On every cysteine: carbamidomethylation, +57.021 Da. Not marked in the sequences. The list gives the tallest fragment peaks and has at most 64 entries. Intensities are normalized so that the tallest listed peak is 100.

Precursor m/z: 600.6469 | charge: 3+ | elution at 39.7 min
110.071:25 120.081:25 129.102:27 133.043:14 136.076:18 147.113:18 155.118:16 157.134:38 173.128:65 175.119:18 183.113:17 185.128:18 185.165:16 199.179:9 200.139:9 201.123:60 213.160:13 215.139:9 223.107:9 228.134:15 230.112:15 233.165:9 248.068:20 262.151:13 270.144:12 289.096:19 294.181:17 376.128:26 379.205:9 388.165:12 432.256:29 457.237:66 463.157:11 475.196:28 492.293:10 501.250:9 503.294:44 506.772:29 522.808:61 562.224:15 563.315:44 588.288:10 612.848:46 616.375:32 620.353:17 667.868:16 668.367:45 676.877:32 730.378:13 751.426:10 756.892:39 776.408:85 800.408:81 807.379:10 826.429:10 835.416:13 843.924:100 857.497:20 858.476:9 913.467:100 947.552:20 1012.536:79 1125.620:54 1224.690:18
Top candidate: LSSCQVIVHCLAGISR - almost certain
Modified residues: only the fixed ones | Formula: C75H130N24O23S2 | Monoisotopic mass: 1798.9182 Da | Matched intensity: 79% | Order not fixed by the main ion series: G13-I14
What each peak is: 843.924 (y15^2) | 913.467 (y8) | 776.408 (y7) | 800.408 (y14^2) | 1012.536 (y9) | 457.237 (y8^2) | 173.128 (a2) | 201.123 (b2) | 1125.620 (y10) | 612.848 (y11^2) | 668.367 (y12-17^2) | 563.315 (y10^2) | 503.294 (y5) | 756.892 (y13^2) | 157.134 (LA-28 internal) | 616.375 (y6) | 676.877 (y12^2) | 432.256 (y4) | 506.772 (y9^2) | 475.196 (SCQV internal) | 376.128 (SCQ internal) | 110.071 (immonium H) | 248.068 (SC internal) | 289.096 (CQ internal) | 185.128 (LA internal) | 1224.690 (y11) | 175.119 (y1) | 183.113 (b2-18) | 667.868 (y12-18^2) | 185.165 (VI-28 internal) | 228.134 (QV internal) | 133.043 (immonium C(cam)) | 213.160 (VI internal) | 835.416 (y15-17^2) | 262.151 (y2) | 388.165 (CQV internal) | 270.144 (b3-18) | 463.157 (SSCQ internal) | 200.139 (QV-28 internal) | 501.250 (CQVI internal)

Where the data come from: Recorded for this sample: run type: standard. Which fragmentation method? HCD. The peptides are synthetic standards.